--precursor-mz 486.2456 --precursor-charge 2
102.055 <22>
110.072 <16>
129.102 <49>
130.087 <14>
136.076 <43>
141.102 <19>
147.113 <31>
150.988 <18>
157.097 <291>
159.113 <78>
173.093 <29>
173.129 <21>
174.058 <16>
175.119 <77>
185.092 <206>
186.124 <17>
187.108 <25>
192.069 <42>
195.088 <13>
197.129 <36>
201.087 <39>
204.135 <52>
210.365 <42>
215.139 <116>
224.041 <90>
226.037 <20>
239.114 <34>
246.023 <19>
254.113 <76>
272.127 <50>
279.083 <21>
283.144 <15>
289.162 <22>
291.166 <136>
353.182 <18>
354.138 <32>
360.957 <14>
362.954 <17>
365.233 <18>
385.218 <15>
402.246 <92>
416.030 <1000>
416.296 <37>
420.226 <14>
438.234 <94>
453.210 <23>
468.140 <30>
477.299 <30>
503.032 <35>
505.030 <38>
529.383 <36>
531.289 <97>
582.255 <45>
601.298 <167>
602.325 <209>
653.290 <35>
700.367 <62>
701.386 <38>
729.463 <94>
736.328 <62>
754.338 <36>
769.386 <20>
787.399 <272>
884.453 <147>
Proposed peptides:
* SPSVYFSGK [99%]
PTMs: none
Monoisotopic mass: 970.4760 Da
Intensity explained: 39%
Backbone bonds with an ion: 8 of 8
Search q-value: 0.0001
Observed mass: 970.477 Da
Peaks accounted for:
y1: 147.113
y2: 204.135
y3: 291.166
y4: 438.234
y5: 601.298
y6: 700.367
y7: 787.399
y8: 884.453
b2: 185.092
b3: 272.127
y1-H2O: 129.102
y1-NH3: 130.087
y2-H2O: 186.124
y2-NH3: 187.108
y4-H2O: 420.226
y7-H2O: 769.386
b3-H2O: 254.113
b4-H2O: 353.182
a2: 157.097
imm. Y: 136.076

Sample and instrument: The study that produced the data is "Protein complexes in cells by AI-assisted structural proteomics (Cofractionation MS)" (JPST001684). The sample originates from Bacillus subtilis subsp. subtilis str. 168. Recorded for this sample: strain: 168. Enzymatic digestion was performed using trypsin. Which instrument? Q Exactive.